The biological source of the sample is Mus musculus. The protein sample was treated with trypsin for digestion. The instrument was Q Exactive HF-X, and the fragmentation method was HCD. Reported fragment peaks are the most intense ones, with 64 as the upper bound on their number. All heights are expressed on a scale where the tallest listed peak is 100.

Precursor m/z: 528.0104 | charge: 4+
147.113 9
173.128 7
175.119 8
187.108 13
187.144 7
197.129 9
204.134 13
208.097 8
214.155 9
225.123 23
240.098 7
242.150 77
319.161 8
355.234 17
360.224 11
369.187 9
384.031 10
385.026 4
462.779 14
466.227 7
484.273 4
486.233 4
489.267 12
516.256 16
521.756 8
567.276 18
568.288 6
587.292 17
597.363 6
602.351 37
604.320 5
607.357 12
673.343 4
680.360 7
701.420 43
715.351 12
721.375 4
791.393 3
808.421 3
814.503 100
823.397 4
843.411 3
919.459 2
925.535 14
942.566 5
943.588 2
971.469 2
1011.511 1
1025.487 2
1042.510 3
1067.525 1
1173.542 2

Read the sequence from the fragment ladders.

The 4+ precursor ion, m/z 528.0104, has neutral mass 2108.012 Da.

y series (read from the C-terminus; start 19.018, water plus a proton):
y1 147.113: +128.095 = K
y2 204.134: +57.021 = G
y3 319.161: +115.027 = D
y4 466.227: +147.066 = F
y5 567.276: +101.049 = T
y6 680.360: +113.084 = L/I
y7 808.421: +128.061 = Q
y9 1067.525: +259.104 = tentatively C + R, or M + Q, order unknown
From the last y ion up to MH+: 1041.49 = a gap, left open

From a start of one proton (1.007), the b ions read from the N-terminal end:
b 369.187: +368.180 = a gap, left open
b 516.256: +147.069 = F
b 587.292: +71.036 = A
b 715.351: +128.059 = Q
b 843.411: +128.060 = Q
b 971.469: +128.058 = Q
b 1042.510: +71.041 = A
b 1173.542: +131.032 = M

Across the two ladders, b 1173.542 to the complement of y 808.421: 128.06 = Q

From these steps alone: [gap 368.180]FAQQQAMQQLTFDGK. Mass does not tell L from I, so L stands for either.

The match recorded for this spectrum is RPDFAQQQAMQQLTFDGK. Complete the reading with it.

RPD weighs 368.181, for the gap of 368.180.
Total: 2108.011 Da calculated, 2108.012 Da from the precursor.

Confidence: 99%
Assignments: 567.28 = y5 | 587.29 = b5 | 516.26 = b4 | 187.11 = y2-17 | 204.13 = y2 | 715.35 = b6 | 147.11 = y1 | 369.19 = b3 | 319.16 = y3 | 521.76 = b9^2 | 680.36 = y6 | 466.23 = y4 | 486.23 = b8^2 | 1042.51 = b9 | 791.39 = y7-17 | 843.41 = b7 | 808.42 = y7 | 971.47 = b8 | 919.46 = y8-17 | 1173.54 = b10 | 1025.49 = b9-17 | 1067.53 = y9
Likely co-fragmented peptide: LQLVLEAAAK, charge 2, m/z 528.33; its peaks: 242.15 = b2 | 355.23 = b3 | 360.22 = y4 | 489.27 = y5 | 602.35 = y6 | 701.42 = y7 | 814.50 = y8 | 942.57 = y9